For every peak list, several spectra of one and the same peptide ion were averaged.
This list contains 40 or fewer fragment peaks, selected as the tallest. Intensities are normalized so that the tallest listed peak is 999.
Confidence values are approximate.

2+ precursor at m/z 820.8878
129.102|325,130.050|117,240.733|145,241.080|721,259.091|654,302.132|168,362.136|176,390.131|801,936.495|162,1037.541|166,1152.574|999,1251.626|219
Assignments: 936.495 (y8); 1037.541 (y9 +T); 1152.574 (y10 +D); 1251.626 (y11 +V); 130.050 (b1 +(+42.01)-S); 259.091 (b2 +E); 390.131 (b3 +M); 129.102 (y1-H2O); 241.080 (b2-H2O); 362.136 (a3)
Proposed peptides: {"(+42.01)-SEMVDTTQTTTEKK": "90%"}
Mods: acetylation on the N-terminus
Chemical formula: C66H113N17O29S
Calculated monoisotopic mass: 1639.7611 Da
Matched intensity: 93%
Order taken from the database: T7-K14

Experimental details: Biological source: Escherichia coli. Frag. method: HCD.